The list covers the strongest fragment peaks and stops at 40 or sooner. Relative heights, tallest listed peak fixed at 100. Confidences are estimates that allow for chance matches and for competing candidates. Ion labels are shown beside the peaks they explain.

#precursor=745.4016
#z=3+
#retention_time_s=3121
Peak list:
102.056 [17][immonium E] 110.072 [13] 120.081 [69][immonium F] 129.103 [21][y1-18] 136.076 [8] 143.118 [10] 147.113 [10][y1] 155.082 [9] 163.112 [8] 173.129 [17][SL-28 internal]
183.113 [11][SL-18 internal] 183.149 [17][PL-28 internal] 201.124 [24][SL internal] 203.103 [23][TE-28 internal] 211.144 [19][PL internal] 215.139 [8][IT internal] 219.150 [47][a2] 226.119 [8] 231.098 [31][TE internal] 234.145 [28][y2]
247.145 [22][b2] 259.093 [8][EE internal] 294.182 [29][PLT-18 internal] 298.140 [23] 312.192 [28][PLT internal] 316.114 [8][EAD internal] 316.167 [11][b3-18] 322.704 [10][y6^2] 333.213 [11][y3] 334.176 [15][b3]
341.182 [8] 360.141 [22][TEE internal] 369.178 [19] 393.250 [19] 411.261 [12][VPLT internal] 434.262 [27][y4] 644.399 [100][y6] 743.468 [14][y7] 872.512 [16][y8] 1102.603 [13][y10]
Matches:
1. VFSLEADLSGITEEVPLTVSK - 0.99
Elemental formula: C100H164N22O35
Calculated monoisotopic mass: 2233.1729 Da
Error: +4.5 ppm
Share of listed intensity explained: 85%
Cleavages seen: 10 of 20
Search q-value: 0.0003
Neutral mass: 2233.183 Da
Order not fixed by the main ion series: V1-F2, L4-I11, T12-E13, P16-L17

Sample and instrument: Biological source: Equus caballus. Recorded for this sample: material: synovial fluid; extract: native (no depletion). Protein digestion was performed with trypsin. MS instrument: Q Exactive.